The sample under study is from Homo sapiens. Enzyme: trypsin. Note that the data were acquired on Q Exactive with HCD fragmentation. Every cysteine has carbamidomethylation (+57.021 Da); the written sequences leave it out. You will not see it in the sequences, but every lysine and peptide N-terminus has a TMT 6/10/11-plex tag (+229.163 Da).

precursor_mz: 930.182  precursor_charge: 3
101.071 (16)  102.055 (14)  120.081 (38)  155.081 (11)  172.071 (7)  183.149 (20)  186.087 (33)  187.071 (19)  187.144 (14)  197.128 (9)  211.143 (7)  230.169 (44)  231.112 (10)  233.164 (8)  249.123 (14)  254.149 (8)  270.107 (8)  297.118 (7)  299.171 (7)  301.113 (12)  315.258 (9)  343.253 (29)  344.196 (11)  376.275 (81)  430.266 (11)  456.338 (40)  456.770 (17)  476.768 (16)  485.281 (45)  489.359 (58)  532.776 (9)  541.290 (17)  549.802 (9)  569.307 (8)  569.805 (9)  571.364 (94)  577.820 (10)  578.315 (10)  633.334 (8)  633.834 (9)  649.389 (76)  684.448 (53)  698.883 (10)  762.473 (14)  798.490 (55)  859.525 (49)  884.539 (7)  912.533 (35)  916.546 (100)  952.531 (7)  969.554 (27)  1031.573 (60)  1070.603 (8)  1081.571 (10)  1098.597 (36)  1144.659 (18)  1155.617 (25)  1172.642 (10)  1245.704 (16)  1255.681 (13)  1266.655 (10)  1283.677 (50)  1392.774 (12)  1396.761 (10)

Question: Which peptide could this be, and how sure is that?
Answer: LIDLNNGEGQIFTIDGPLCLK [high]

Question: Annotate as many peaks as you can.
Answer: {"101.071": "immonium Q", "102.055": "immonium E", "120.081": "immonium F", "155.081": "internal GP", "172.071": "internal NG", "183.149": "internal PL-CO", "186.087": "internal GQ", "187.071": "internal GE", "211.143": "internal PL", "230.169": "whole tag", "231.112": "internal FT-H2O", "249.123": "internal FT", "270.107": "internal DGP", "299.171": "internal GQI", "301.113": "internal NGE", "315.258": "a1", "343.253": "b1", "376.275": "y1", "430.266": "y5²⁺", "456.338": "b2", "489.359": "y2", "571.364": "b3", "649.389": "y3", "684.448": "b4", "762.473": "y4", "798.490": "b5", "859.525": "y5", "884.539": "a6", "912.533": "b6", "916.546": "y6", "952.531": "b7-NH3", "969.554": "b7", "1031.573": "y7", "1070.603": "a8", "1081.571": "b8-NH3", "1098.597": "b8", "1144.659": "y8", "1155.617": "b9", "1245.704": "y9", "1255.681": "a10", "1266.655": "b10-NH3", "1283.677": "b10", "1392.774": "y10", "1396.761": "b11"}